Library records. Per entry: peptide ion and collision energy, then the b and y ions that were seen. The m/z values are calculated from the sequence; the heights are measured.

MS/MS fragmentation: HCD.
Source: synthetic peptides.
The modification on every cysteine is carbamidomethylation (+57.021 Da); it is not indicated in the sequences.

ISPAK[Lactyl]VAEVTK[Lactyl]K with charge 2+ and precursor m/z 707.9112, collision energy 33
147.113 <109> [y1]
201.123 <116> [b2]
298.176 <23> [b3]
347.229 <177> [y2]
369.213 <514> [b4]
370.221 <65> [b7^2]
448.277 <245> [y3]
523.808 <38> [y8^2]
547.345 <150> [y4]
569.329 <48> [b5]
607.853 <999> [y10^2]
651.369 <94> [y11^2]
676.388 <146> [y5]
739.435 <27> [b7]
747.425 <555> [y6]
846.493 <558> [y7]
868.477 <61> [b8]
1046.609 <330> [y8]
1117.646 <223> [y9]
1214.699 <282> [y10]
1301.731 <37> [y11]

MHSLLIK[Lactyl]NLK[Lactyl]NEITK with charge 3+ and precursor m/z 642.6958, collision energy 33
147.113 <681> [y1]
248.160 <617> [y2]
269.107 <444> [b2]
356.139 <187> [b3]
459.269 <117> [y7^2]
469.223 <327> [b4]
490.287 <112> [y4]
582.307 <999> [b5]
604.330 <650> [y5]
695.391 <787> [b6]
783.421 <108> [b12^2]
804.446 <881> [y6]
917.530 <323> [y7]
1009.550 <211> [b8]
1031.573 <805> [y8]
1122.634 <168> [b9]

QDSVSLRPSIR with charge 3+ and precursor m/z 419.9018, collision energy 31
175.119 <131> [y1]
236.648 <19> [y4^2]
244.093 <20> [b2]
288.203 <14> [y2]
314.698 <46> [y5^2]
331.125 <6> [b3]
371.240 <109> [y6^2]
393.709 <2> [b7^2]
414.756 <999> [y7^2]
464.290 <171> [y8^2]
472.288 <130> [y4]
485.751 <2> [b9^2]
507.806 <420> [y9^2]
565.320 <199> [y10^2]
630.309 <2> [b6]
741.473 <1> [y6]
883.463 <1> [b8]

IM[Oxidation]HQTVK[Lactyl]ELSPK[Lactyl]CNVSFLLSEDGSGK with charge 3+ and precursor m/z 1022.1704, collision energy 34
147.113 <380> [y1]
204.134 <122> [y2]
261.127 <182> [b2]
291.166 <116> [y3]
348.188 <631> [y4]
398.186 <85> [b3]
463.215 <487> [y5]
526.244 <221> [b4]
592.257 <265> [y6]
627.292 <194> [b5]
679.289 <999> [y7]
726.360 <359> [b6]
792.373 <642> [y8]
905.457 <475> [y9]
926.476 <268> [b7]
1052.526 <424> [y10]
1055.519 <445> [b8]
1139.558 <871> [y11]
1168.603 <229> [b9]
1170.075 <316> [y20^2]
1238.626 <447> [y12]
1255.635 <288> [b10]
1352.669 <114> [y13]
1352.688 <114> [b11]

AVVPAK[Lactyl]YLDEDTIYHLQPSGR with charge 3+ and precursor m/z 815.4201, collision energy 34
171.113 <918> [b2]
175.119 <101> [y1]
232.140 <29> [y2]
270.181 <128> [b3]
319.172 <29> [y3]
397.717 <177> [y7^2]
416.225 <999> [y4]
479.249 <91> [y8^2]
535.791 <31> [y9^2]
544.284 <461> [y5]
586.315 <107> [y10^2]
638.387 <20> [b6]
643.828 <37> [y11^2]
657.368 <519> [y6]
708.349 <75> [y12^2]
765.863 <158> [y13^2]
794.427 <582> [y7]
822.405 <287> [y14^2]
903.936 <371> [y15^2]
957.490 <625> [y8]
1003.995 <162> [y16^2]
1039.513 <113> [y17^2]
1070.574 <134> [y9]
1088.039 <286> [y18^2]
1137.574 <18> [y19^2]
1171.622 <196> [y10]
1286.649 <143> [y11]
1415.691 <141> [y12]
1530.718 <266> [y13]
1643.802 <180> [y14]
1806.866 <128> [y15]

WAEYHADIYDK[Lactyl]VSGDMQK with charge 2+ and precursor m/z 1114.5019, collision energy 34
147.113 <251> [y1]
258.124 <466> [b2]
275.171 <219> [y2]
387.166 <547> [b3]
406.212 <405> [y3]
578.260 <276> [y5]
665.292 <999> [y6]
687.289 <393> [b5]
758.326 <222> [b6]
764.361 <320> [y7]
873.353 <401> [b7]
964.477 <281> [y8]
986.437 <378> [b8]
1079.504 <339> [y9]
1242.567 <401> [y10]
1264.527 <344> [b10]
1464.643 <309> [b11]
1470.678 <246> [y12]
1541.715 <423> [y13]
1678.774 <288> [y14]

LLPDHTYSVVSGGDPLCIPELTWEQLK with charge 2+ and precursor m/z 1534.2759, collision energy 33
147.113 <59> [y1]
227.175 <51> [b2]
260.197 <73> [y2]
388.255 <128> [y3]
517.298 <225> [y4]
576.314 <118> [b5]
677.362 <154> [b6]
703.377 <273> [y5]
804.425 <309> [y6]
840.425 <93> [b7]
917.509 <182> [y7]
927.457 <152> [b8]
928.467 <51> [y16^2]
1026.526 <173> [b9]
1046.552 <52> [y8]
1125.594 <226> [b10]
1143.604 <999> [y9]
1212.626 <71> [b11]
1256.688 <138> [y10]
1269.647 <41> [b12]
1326.669 <34> [b13]
1416.719 <68> [y11]
1441.696 <276> [b14]
1626.856 <312> [y13]
1811.863 <40> [b17]
1924.947 <50> [b18]
1942.958 <53> [y17]

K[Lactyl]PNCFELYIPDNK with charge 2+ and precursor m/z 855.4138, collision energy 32
147.113 <159> [y1]
261.156 <408> [y2]
298.176 <80> [b2]
375.195 <2> [y6^2]
376.183 <104> [y3]
412.219 <107> [b3]
473.235 <999> [y4]
586.320 <136> [y5]
749.383 <96> [y6]
862.467 <21> [y7]
991.509 <29> [y8]
1138.578 <36> [y9]

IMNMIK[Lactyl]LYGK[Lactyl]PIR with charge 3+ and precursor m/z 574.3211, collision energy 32
175.119 <714> [y1]
245.132 <446> [b2]
288.203 <485> [y2]
359.175 <260> [b3]
385.256 <478> [y3]
490.215 <130> [b4]
585.372 <231> [y4]
603.299 <447> [b5]
642.393 <999> [y5]
803.415 <89> [b6]
805.457 <873> [y6]